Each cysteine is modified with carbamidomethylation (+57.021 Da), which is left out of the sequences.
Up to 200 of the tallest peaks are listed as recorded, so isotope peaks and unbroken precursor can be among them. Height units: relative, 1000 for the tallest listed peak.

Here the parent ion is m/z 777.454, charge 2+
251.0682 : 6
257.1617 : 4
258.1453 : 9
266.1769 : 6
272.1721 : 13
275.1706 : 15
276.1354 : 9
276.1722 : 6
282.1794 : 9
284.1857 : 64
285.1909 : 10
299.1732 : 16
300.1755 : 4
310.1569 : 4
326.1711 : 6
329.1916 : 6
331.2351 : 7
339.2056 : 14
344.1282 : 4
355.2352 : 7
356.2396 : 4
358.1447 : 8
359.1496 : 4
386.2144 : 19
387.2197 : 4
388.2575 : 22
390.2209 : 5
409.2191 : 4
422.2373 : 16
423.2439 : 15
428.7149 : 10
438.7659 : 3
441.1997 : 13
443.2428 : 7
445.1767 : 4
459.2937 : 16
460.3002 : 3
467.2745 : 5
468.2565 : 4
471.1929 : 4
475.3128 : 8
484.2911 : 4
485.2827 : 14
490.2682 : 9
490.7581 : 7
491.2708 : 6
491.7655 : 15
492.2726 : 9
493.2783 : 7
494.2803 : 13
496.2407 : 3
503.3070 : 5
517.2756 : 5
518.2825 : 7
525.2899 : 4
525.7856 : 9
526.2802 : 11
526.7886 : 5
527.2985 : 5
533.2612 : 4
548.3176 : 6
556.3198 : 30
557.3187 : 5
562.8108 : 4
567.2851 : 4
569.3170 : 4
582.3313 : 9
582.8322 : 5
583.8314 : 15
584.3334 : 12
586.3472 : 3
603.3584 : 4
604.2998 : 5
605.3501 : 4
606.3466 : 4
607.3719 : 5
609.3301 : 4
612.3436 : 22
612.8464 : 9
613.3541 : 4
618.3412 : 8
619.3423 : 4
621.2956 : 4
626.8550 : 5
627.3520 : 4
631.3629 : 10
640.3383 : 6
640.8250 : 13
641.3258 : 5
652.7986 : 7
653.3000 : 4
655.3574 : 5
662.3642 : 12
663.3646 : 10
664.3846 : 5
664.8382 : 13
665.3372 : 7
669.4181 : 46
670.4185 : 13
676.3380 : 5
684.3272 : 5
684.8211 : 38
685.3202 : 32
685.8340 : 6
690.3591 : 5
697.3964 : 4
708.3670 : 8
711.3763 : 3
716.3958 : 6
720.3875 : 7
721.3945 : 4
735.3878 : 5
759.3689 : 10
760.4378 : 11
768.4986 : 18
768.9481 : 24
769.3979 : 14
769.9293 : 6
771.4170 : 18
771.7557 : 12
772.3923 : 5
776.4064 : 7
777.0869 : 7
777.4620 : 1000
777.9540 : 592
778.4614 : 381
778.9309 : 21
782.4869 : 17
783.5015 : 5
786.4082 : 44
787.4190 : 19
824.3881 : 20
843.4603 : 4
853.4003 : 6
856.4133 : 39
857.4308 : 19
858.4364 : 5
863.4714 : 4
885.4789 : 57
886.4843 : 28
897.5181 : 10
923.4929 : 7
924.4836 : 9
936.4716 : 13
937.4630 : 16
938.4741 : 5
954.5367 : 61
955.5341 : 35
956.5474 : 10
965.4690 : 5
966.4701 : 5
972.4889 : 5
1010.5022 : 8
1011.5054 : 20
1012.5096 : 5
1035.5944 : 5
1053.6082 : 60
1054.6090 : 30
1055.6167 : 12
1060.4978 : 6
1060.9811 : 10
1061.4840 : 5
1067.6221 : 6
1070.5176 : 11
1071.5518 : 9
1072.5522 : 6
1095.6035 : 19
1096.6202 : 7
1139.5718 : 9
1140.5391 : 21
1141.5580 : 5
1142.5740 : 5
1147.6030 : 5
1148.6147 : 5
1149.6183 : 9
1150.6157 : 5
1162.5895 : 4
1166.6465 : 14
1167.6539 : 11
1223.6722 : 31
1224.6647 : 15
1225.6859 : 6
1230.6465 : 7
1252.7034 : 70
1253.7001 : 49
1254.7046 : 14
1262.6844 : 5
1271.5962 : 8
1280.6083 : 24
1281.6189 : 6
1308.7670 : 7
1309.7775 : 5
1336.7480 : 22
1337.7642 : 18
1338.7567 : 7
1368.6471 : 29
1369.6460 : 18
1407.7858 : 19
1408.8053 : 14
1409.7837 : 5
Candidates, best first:
1. RLQSVSDVPLAGLAK - 0.99
PTMs: none; Molecular formula: C68H120N20O21; Calculated monoisotopic mass: 1552.8937 Da; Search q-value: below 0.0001; Precursor neutral mass: 1552.893 Da; Residues the ladder does not order: R1-S4, V5-D7
Assigned peaks: 331.24: y3+; 388.26: y4+; 459.29: y5+; 669.42: y7+; 768.50: y8+; 485.28: b4+; 786.41: b7+; 885.48: b8+; 443.24: b8++; 491.77: b9++; 1095.60: b10+; 548.32: b10++; 1166.65: b11+; 583.83: b11++; 1223.67: b12+; 612.34: b12++; 1336.75: b13+; 1407.79: b14+; 467.27: b4-H2O+; 468.26: b4-NH3+; 769.40: b7-NH3+; 1149.62: b11-NH3+; 1067.62: a10+; 1308.77: a13+; 768.95: p-NH3++; 282.18: internal-PLA; 355.24: internal-LAGL; 356.24: internal-LAGL isotope; 460.30: y5+ isotope; 584.33: b11++ isotope; 612.85: b12++ isotope; 670.42: y7+ isotope; 886.48: b8+ isotope; 1150.62: b11-NH3+ isotope; 1167.65: b11+ isotope; 1309.78: a13+ isotope

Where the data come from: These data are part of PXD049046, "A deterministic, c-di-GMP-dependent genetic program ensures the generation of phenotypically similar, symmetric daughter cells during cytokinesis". Sample: Myxococcus xanthus. Sample conditions: material: cells; treatment: biotin 100 µM and cephalexin 35 µg/ml; time: 4 h; medium: 1% CTT liquid medium; extract: streptavidin enrichment of biotinylated proteins, on-bead tryptic digest. Digestion was done with trypsin. Instrument used: Orbitrap Exploris 480. Fragmentation used: HCD.